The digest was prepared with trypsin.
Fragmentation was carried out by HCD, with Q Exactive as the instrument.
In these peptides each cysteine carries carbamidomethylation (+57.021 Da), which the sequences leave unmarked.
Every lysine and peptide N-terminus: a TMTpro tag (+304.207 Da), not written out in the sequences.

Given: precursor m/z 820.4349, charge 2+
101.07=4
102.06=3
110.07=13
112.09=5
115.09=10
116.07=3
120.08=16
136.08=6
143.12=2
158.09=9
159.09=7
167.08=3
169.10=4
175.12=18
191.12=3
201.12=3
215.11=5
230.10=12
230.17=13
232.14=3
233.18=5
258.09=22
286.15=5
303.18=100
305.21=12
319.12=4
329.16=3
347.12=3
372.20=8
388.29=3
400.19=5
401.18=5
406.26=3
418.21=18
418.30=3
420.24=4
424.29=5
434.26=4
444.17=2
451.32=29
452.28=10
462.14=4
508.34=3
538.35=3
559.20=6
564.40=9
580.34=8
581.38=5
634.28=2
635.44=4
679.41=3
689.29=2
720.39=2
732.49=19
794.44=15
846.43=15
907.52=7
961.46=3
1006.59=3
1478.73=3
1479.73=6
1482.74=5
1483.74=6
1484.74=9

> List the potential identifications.
FQVDLVSEN(+0.98)AGR
Match confidence: 99%

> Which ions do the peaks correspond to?
175.12 -> y1; 232.14 -> y2; 303.18 -> y3; 418.21 -> y4; 634.28 -> y6; 846.43 -> y8; 961.46 -> y9; 452.28 -> b1; 580.34 -> b2; 679.41 -> b3; 794.44 -> b4; 907.52 -> b5; 1006.59 -> b6; 158.09 -> y1-NH3; 215.11 -> y2-NH3; 286.15 -> y3-NH3; 400.19 -> y4-H2O; 401.18 -> y4-NH3; 424.29 -> a1; 101.07 -> imm. Q; 102.06 -> imm. E; 112.09 -> imm. R-NH3; 120.08 -> imm. F; 305.21 -> tag ion